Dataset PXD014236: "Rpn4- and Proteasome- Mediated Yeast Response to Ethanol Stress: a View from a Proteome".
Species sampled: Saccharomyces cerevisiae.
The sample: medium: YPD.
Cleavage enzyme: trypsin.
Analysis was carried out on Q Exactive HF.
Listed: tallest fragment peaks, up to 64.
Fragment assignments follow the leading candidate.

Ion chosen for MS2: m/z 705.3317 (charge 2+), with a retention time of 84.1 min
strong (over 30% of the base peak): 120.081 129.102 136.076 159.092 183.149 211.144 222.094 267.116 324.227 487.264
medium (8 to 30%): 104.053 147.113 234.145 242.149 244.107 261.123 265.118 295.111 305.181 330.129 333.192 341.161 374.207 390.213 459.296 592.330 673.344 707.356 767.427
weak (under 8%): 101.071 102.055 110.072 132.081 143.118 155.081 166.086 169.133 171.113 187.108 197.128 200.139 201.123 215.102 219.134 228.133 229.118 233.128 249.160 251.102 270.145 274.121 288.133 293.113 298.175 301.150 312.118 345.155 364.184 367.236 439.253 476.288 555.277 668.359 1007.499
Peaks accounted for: 147.113 -> y1; 333.192 -> y2; 390.213 -> y3; 487.264 -> y4; 673.344 -> y5; 295.111 -> b2; 129.102 -> y1-H2O; 267.116 -> a2; 312.118 -> int(EEA-H2O); 330.129 -> int(EEA); 341.161 -> int(WPG); 102.055 -> imm(E); 104.053 -> imm(M); 136.076 -> imm(Y); 159.092 -> imm(W)
Putative peptide: MYEEALWPGWK (high)
Elemental formula: C68H92N14O17S | Monoisotopic mass: 1408.6486 Da | Precursor mass error: +0.2 ppm | Matched intensity: 44% | From protein: Flavohemoprotein (YHB1, P39676) | Protein positions: 140-150 | Precursor neutral mass: 1408.649 Da | Order not shown by the fragments: M1-Y2, E3-L6